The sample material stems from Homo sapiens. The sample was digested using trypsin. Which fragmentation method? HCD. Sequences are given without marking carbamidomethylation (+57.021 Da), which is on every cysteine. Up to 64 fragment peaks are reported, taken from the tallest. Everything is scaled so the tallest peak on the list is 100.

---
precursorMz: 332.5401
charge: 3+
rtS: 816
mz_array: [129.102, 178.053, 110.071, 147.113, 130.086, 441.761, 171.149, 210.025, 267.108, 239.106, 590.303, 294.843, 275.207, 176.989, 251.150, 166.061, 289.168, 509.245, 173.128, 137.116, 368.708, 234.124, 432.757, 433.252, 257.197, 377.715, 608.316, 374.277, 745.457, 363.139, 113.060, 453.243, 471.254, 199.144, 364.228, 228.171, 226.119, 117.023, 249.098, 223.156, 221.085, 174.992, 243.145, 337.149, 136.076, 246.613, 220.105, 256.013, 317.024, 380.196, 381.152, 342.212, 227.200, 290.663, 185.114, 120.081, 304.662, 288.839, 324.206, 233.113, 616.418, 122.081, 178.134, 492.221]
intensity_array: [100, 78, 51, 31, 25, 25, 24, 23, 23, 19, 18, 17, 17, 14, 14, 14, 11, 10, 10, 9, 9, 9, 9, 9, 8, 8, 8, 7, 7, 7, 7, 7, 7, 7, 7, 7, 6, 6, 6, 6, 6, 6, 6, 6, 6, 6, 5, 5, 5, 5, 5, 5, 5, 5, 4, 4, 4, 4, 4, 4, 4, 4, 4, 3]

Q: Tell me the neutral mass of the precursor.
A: Multiplying (m/z − 1.00728) by 3 gives a neutral mass of 994.598 Da.

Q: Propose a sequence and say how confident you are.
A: IHENKVKK
Certainty: 99%

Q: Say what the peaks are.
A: 110.071 = imm(H), 129.102 = y1-H2O+, 130.086 = y1-NH3+, 147.113 = y1+, 223.156 = a2+, 239.106 = b4-NH3++, 251.150 = b2+, 257.197 = y2-H2O+, 275.207 = y2+, 294.843 = y7+++, 342.212 = internal NKV, 363.139 = internal HEN-H2O, 364.228 = y6-H2O++, 374.277 = y3+, 380.196 = b3+, 381.152 = internal HEN, 432.757 = y7-H2O++, 433.252 = y7-NH3++, 441.761 = y7++, 471.254 = internal ENKV, 509.245 = internal HENK, 616.418 = y5+, 745.457 = y6+